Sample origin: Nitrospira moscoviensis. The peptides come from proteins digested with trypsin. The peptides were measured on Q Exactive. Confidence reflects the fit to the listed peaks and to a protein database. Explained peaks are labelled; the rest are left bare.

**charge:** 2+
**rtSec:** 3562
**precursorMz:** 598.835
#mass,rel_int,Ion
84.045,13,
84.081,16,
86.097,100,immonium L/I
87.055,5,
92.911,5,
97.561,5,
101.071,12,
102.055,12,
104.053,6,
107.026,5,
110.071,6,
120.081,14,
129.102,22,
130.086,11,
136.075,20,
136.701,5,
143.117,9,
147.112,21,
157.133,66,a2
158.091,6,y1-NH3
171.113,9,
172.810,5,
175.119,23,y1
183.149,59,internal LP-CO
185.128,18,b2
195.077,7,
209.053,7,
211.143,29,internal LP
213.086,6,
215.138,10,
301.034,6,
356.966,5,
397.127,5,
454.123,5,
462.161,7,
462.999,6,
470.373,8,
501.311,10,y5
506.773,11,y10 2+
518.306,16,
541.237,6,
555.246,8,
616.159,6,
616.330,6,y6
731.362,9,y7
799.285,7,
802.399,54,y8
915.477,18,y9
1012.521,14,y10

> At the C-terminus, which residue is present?
Arginine, R.

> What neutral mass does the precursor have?
Take the m/z, subtract 1.00728, multiply what remains by 2, and you get 1195.655 Da.

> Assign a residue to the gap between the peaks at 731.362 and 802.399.
The gap equals 71.037 and corresponds to alanine (A), which has a residue mass of 71.037.

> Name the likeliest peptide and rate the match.
ALPLADDLAAAR 99%

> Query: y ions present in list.
y1, y5, y6, y7, y8, y9 and y10.

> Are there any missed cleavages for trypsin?
The peptide contains none.

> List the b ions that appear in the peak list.
b2.

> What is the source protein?
Endonuclease MutS2 (mutS, A0A0K2GA17), residues 43 to 54.